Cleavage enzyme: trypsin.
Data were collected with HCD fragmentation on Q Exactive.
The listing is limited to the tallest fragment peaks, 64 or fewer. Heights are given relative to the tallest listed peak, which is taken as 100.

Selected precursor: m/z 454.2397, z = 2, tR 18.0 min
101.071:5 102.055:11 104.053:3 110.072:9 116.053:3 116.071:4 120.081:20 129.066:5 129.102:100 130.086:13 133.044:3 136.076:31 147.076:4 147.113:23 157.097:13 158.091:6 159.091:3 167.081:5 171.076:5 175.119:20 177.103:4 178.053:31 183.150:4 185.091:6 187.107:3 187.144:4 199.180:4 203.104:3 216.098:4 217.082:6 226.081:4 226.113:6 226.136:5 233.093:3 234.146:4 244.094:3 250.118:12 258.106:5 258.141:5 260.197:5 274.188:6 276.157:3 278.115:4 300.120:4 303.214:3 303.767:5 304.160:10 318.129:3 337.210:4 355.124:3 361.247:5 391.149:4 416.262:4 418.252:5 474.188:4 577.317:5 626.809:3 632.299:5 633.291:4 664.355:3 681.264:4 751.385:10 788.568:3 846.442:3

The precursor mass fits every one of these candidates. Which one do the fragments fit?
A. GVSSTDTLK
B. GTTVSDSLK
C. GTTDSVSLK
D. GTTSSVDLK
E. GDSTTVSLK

A, sequence GVSSTDTLK. Counting the matched b and y ions gives 7 for A, 2 for B, 2 for C, 2 for D and 2 for E.

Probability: 99%
Peak assignments:
m/z 129.102: a2
m/z 147.113: y1
m/z 157.097: b2
m/z 130.086: y1-NH3
m/z 751.385: y7
m/z 577.317: y5
m/z 260.197: y2
m/z 361.247: y3
m/z 300.120: int(TDT-H2O)
m/z 318.129: int(TDT)
m/z 664.355: y6